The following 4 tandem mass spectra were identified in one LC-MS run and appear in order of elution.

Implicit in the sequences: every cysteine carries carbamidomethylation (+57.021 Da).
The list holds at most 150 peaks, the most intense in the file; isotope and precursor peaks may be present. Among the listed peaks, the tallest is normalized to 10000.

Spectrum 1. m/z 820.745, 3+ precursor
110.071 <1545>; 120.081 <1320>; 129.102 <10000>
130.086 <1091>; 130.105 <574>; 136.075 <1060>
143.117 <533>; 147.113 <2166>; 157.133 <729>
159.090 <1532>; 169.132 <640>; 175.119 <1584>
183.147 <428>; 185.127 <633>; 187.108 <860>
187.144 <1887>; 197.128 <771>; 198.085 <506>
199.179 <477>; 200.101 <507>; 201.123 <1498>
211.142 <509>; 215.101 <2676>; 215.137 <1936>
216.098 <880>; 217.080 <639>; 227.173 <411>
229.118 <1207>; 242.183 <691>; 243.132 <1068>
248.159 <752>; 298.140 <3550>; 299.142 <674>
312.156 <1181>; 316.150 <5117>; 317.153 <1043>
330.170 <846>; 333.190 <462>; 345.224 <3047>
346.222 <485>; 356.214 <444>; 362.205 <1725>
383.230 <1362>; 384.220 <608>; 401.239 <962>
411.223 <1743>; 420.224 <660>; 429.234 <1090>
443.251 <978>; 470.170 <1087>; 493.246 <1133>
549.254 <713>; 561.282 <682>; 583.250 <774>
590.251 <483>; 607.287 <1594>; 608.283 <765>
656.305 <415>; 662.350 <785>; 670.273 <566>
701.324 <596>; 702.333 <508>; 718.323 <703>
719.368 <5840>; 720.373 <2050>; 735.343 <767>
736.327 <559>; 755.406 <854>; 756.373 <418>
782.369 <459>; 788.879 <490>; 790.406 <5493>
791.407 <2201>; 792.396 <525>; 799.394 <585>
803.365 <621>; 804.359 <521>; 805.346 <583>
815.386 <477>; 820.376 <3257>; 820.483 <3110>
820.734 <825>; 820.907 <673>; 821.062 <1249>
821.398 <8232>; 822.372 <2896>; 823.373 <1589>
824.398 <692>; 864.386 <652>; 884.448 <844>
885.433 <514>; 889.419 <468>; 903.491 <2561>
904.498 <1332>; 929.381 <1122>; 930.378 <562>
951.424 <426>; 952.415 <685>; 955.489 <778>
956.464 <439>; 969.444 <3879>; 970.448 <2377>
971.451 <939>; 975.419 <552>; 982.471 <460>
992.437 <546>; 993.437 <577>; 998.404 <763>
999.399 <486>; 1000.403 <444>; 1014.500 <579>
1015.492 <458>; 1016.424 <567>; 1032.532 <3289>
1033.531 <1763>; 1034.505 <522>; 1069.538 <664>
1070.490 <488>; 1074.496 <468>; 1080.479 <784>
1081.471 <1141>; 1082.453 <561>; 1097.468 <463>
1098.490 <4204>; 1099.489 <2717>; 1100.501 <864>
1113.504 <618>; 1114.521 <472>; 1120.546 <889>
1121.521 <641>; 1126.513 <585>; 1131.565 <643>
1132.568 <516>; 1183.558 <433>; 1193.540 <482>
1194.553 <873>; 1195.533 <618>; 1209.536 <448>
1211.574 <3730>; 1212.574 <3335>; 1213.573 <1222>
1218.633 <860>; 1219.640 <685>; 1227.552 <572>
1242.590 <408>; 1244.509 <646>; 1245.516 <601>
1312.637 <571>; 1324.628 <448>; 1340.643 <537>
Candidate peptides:
* LRQELDEANGTIKQWEESWK (strong, 90%)
* ALKPPCDLSMQSVEIAGTTDGIR via the M+1 peak (very weak, 5%)
More than one peptide fits the precursor and some of the fragments.
Intensity explained: 16% | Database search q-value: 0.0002 | Taxon: Mus musculus
Peak identities, assuming the first: y1-H2O 129.102 | b14-NH3^2 790.406 | y1 147.113 | immonium W 159.090 | y1-NH3 130.086 | y8 1120.546 | b6 755.406 | b7 884.448 | b8 955.489 | b9 1069.538 | y3 420.224 | y6 864.386 | y7 iso1 993.437 | y1-H2O iso1 130.105 | y7-NH3 975.419 | y7 992.437 | y13^2 788.879 | y2 333.190 | b16^2 956.464
Further peaks fit a co-eluting peptide: VDTILEFSQNMNTK (2+, m/z 820.40): b2 215.101 | y2 248.159 | b3 316.150 | y3 362.205 | b4 429.234 | y4 493.246 | y5 607.287 | y6 735.343 | y7 822.372 | y8 969.444 | y9 1098.490 | y10 1211.574

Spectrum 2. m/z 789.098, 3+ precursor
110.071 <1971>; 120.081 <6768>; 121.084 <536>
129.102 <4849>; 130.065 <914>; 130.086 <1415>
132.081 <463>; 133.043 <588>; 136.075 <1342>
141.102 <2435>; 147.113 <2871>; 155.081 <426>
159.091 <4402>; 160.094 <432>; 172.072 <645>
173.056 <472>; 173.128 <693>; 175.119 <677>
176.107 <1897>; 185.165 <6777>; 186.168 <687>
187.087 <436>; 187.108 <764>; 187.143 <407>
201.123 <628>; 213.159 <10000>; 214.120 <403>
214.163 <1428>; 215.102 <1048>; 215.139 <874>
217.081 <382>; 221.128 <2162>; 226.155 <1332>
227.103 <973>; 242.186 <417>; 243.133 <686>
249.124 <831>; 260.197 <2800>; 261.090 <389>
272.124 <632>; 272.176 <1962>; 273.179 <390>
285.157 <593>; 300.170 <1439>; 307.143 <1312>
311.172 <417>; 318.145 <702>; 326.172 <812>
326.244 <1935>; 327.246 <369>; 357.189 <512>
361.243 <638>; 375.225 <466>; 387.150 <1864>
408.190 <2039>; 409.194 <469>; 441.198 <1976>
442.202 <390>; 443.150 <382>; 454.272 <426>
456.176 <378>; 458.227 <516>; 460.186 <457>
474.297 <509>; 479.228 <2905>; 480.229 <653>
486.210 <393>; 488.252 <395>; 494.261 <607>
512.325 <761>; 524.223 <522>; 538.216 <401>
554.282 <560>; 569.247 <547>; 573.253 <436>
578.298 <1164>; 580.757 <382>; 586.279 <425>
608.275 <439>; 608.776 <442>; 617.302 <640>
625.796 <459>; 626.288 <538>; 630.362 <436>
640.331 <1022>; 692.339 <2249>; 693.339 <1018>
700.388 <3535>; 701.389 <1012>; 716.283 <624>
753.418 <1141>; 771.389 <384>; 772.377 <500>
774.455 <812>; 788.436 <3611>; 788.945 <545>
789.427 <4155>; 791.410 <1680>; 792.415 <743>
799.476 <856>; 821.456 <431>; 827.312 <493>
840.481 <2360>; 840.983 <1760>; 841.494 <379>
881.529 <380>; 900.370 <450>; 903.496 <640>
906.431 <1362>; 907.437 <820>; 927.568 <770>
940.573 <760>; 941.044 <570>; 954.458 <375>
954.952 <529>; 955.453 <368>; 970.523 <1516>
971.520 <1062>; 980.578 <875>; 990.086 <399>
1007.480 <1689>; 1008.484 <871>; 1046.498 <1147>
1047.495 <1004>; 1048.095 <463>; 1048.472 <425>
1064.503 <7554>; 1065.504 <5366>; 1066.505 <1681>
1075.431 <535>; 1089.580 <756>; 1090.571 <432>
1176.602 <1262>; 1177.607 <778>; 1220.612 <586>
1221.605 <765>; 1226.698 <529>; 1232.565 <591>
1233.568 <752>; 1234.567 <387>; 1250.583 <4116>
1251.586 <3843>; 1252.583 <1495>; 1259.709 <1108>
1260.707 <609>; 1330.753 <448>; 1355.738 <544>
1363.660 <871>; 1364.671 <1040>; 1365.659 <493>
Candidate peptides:
* GDVDVSLPKVEGEIKVPEVDIK (strong, 90%)
Intensity explained: 15% | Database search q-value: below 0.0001 | Taxon: Mus musculus
Peak identities: y1-H2O 129.102 | y6 700.388 | y1 147.113 | y2 260.197 | y15^2 840.481 | b4 387.150 | y15^2 iso1 840.983 | y1-NH3 130.086 | y6 iso1 701.389 | b3 272.124 | y12 1355.738 | y11 1226.698 | y4 474.297 | b2 173.056 | y3 375.225 | b6 573.253 | y2-H2O 242.186 | y18^2 990.086
Further peaks fit a co-eluting peptide: LVIWGTDVNVATCK (2+, m/z 788.41): b2 213.159 | y2 307.143 | b3 326.244 | y3 408.190 | y4 479.228 | b4 512.325 | y5 578.298 | y6 692.339 | y7 791.410 | y8 906.431 | y9 1007.480 | y10 1064.503 | y11 1250.583 | y12 1363.660

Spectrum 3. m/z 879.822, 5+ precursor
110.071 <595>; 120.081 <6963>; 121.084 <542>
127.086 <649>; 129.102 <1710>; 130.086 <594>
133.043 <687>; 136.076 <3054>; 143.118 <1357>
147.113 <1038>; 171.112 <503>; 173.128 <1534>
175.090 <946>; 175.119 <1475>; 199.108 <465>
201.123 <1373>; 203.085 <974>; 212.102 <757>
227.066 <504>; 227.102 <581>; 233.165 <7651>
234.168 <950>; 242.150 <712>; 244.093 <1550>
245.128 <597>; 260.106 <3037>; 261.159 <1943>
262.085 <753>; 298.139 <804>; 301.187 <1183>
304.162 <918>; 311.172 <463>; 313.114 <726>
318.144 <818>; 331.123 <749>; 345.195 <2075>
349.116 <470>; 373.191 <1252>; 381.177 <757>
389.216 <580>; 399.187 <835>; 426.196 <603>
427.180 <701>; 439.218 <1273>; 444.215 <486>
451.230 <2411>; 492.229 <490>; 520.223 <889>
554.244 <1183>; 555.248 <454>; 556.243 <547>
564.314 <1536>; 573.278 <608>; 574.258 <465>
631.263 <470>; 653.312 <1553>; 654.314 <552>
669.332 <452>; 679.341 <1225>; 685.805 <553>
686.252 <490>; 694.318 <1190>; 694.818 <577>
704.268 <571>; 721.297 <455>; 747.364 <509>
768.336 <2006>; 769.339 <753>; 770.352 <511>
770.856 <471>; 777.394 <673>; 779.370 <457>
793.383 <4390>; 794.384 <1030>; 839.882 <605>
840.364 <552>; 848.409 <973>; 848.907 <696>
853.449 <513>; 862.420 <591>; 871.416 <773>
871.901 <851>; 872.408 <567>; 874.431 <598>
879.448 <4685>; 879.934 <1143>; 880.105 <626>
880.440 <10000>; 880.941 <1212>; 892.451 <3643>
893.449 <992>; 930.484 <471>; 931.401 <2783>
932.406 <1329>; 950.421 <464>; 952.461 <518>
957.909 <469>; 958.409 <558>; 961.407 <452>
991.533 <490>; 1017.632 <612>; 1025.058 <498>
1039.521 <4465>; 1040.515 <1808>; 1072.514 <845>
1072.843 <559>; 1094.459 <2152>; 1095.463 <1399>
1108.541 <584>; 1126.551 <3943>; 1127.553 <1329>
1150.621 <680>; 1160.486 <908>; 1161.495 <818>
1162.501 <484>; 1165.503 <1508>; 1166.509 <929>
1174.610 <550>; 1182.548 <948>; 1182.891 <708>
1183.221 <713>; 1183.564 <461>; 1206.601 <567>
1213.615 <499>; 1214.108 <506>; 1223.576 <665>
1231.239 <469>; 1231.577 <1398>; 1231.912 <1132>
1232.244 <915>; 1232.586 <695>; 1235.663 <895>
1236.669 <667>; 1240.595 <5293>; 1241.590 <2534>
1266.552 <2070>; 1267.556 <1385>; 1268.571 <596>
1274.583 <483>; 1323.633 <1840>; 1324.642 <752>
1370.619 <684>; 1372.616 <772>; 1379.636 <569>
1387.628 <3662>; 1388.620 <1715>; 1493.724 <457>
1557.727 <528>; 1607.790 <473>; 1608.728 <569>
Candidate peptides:
* FIQDSIFGLCPHMTEDNKDLIQGKDLLTAYYDVDYEK (strong, 90%)
Intensity explained: 29% | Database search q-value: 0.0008 | Taxon: Mus musculus
Peak identities: a2 233.165 | immonium F 120.081 | immonium Y 136.076 | y7 931.401 | y8 1094.459 | y10 1266.552 | y6 768.336 | b2 261.159 | y1-H2O 129.102 | y5 653.312 | y9 1165.503 | y8 iso1 1095.463 | y31^3 iso1 1231.577 | y10 iso1 1267.556 | y7 iso1 932.406 | y3 439.218 | y4 554.244 | y31^3 iso2 1231.912 | y1 147.113 | a2 iso1 234.168 | y9 iso1 1166.509 | y31^3 iso3 1232.244 | y6 iso1 769.339 | int(QDS) 331.123 | int(QDS-H2O) 313.114 | immonium C(cam) 133.043 | immonium H 110.071 | y1-NH3 130.086 | b3 389.216 | y11 1379.636 | y5 iso1 654.314 | immonium F iso1 121.084 | y31^3 1231.239 | y4 iso1 555.248

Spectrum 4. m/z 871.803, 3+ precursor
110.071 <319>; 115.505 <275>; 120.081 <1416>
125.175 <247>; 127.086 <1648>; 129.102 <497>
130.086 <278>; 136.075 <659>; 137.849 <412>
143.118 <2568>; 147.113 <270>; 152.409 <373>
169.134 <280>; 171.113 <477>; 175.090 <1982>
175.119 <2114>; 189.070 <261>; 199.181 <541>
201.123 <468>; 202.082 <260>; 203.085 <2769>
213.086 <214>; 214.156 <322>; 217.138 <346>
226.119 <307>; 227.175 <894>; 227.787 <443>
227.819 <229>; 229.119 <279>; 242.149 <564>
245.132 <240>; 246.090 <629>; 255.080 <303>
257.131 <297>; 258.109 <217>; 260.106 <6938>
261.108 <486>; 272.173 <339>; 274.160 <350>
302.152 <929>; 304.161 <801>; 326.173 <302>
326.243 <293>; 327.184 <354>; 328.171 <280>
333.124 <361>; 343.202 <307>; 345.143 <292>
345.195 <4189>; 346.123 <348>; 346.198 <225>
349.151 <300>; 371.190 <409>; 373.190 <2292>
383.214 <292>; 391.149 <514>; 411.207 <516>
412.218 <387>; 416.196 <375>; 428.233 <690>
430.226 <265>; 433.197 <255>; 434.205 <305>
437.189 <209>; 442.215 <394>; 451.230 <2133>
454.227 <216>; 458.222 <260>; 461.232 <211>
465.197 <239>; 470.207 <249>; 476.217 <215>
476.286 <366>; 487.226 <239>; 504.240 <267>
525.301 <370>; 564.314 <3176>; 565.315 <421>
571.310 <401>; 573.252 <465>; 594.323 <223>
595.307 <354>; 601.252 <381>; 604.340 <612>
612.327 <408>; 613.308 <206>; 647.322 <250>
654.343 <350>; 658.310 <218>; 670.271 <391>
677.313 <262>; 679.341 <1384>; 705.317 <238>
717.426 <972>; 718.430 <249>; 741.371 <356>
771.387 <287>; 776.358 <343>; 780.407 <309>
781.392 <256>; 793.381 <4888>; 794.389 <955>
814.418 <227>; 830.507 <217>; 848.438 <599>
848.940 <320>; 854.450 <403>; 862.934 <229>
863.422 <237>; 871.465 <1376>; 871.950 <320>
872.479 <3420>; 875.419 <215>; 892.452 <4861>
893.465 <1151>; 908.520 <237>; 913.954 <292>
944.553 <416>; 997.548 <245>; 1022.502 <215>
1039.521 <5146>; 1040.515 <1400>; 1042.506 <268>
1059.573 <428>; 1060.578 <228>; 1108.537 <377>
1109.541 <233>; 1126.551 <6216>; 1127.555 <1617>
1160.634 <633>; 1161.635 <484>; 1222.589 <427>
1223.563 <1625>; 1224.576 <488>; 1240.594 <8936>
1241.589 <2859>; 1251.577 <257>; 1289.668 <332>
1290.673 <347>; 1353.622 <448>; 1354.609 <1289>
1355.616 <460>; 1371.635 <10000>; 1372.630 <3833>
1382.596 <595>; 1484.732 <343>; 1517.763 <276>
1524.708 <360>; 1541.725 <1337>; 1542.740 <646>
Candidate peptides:
* ILVLDEATAAVDLETDNLIQSTIR (strong, 90%)
Intensity explained: 7% | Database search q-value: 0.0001 | Taxon: Mus musculus
Peak identities: y1 175.119 | y6 717.426 | b2 227.175 | y10 1160.634 | y5 604.340 | a2 199.181 | y10 iso1 1161.635 | y9 1059.573 | y8 944.553 | y4 476.286 | y11 iso1 1290.673 | y11 1289.668 | b3 326.243 | y13 1517.763 | y6 iso1 718.430 | b10 997.548 | y9 iso1 1060.578 | y7 830.507

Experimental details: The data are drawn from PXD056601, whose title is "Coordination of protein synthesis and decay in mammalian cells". In terms of species, the sample is from Mus musculus. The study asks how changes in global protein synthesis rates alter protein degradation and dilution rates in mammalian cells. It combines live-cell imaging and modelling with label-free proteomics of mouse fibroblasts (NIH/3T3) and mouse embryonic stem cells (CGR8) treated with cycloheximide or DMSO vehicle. Proteins were subjected to digestion with trypsin. Run on Orbitrap Exploris 480, fragmented with HCD.